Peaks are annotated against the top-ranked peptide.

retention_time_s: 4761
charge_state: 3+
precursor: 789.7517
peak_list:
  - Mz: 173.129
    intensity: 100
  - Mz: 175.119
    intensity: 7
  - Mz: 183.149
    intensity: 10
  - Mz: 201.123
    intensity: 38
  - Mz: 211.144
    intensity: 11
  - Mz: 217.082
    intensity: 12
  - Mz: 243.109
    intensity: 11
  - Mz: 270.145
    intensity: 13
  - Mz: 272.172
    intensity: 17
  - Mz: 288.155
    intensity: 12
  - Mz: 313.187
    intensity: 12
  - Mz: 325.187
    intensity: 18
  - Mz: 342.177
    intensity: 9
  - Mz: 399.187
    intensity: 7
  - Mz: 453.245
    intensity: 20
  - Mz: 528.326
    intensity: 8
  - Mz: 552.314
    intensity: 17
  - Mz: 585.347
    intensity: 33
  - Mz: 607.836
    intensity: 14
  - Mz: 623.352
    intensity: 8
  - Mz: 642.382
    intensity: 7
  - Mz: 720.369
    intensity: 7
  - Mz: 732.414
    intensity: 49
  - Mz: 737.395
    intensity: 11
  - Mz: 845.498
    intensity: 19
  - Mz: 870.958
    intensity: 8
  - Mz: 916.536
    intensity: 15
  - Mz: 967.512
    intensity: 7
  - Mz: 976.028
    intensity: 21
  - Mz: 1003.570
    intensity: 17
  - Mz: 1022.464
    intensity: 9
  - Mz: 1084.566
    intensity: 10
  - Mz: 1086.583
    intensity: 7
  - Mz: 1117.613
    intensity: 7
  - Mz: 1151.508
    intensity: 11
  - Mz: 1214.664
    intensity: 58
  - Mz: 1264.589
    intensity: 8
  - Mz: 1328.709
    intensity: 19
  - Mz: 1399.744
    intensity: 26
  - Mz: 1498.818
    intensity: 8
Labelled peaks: 175.119 y1 +R | 272.172 y2 +P | 528.326 y5 +GAK | 585.347 y6 +G | 732.414 y7 +F | 845.498 y8 +I | 916.536 y9 +A | 1003.570 y10 +S | 1117.613 y11 +N | 1214.664 y12 +P | 607.836 y12²⁺ | 1328.709 y13 +N | 1399.744 y14 +A | 1498.818 y15 +V | 870.958 y17²⁺ +NQ | 976.028 y19²⁺ +PL | 201.123 b2 +TV | 288.155 b3 +S | 967.512 y19-NH3²⁺ | 270.145 b3-H2O | 399.187 b4-H2O | 173.129 a2 | 183.149 internal PL-CO | 211.144 internal PL | 217.082 internal SE | 243.109 internal NQ | 325.187 internal PLN | 342.177 internal NQV | 453.245 internal PLNQ | 552.314 internal PLNQV | 623.352 internal PLNQVA
Best match: TVSEPLNQVANPNSAIFGGAKPR
Assignment confidence: almost certain, 99%
Mods: none; Theoretical neutral mass: 2366.2343 Da; Cleavages seen: 17 of 22; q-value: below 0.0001; Observed mass: 2366.233 Da; Order taken from the database: T1-V2, P5-L6, N7-Q8, G19-K21

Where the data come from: The sample was taken from Dicentrarchus labrax. The proteins had been digested by trypsin. Instrument for these spectra: Q Exactive.